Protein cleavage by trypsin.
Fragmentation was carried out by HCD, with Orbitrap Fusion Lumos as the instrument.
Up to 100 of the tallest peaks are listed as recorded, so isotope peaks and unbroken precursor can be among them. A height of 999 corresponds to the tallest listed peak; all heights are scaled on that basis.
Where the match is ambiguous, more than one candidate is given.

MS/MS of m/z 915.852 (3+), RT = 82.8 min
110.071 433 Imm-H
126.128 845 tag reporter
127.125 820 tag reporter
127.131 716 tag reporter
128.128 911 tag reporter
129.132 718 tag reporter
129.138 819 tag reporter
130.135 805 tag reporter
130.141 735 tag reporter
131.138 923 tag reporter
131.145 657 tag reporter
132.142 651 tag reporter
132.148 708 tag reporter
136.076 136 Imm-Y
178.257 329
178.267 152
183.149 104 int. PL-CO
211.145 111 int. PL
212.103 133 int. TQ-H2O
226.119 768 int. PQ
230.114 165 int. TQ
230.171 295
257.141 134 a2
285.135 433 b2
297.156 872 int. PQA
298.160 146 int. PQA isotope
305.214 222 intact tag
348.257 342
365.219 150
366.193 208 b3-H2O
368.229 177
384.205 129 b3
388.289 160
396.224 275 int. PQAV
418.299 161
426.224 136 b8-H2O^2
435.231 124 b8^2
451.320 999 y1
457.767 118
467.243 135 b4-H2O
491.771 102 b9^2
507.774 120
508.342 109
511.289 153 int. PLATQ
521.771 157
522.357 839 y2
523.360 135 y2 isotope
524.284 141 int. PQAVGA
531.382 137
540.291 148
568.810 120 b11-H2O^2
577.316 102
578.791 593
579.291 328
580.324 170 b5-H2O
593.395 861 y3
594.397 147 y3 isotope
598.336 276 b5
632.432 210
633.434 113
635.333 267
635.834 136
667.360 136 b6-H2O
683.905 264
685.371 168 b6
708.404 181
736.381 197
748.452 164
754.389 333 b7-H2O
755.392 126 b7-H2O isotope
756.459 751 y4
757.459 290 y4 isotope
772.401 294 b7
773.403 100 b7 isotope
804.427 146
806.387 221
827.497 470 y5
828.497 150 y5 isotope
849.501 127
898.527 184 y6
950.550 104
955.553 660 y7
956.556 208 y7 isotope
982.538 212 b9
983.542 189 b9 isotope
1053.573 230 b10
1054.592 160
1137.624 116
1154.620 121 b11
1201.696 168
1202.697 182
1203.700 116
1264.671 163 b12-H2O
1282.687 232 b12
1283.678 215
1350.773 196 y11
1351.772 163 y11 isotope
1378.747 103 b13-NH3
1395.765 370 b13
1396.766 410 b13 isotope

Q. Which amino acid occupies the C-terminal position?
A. Lysine, symbol K.

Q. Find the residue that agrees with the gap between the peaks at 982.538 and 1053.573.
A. The distance between the peaks is 71.035, which fits the residue mass of alanine (A), 71.037.

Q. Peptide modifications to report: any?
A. Yes. Present: a TMTpro tag on K24.

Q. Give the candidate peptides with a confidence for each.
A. HFVTISSPLATQIPQAVGAAYAAK(+304.21) (confident)

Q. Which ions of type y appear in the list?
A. y1, y2, y3, y4, y5, y6, y7 and y11.

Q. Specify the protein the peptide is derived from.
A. 2-oxoisovalerate dehydrogenase subunit alpha, mitochondrial (Bckdha, P50136), residues 198 to 221.

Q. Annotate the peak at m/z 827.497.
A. The identity of the m/z 827.497 peak is y5: the last 5 residues (AYAAK), charge 1+.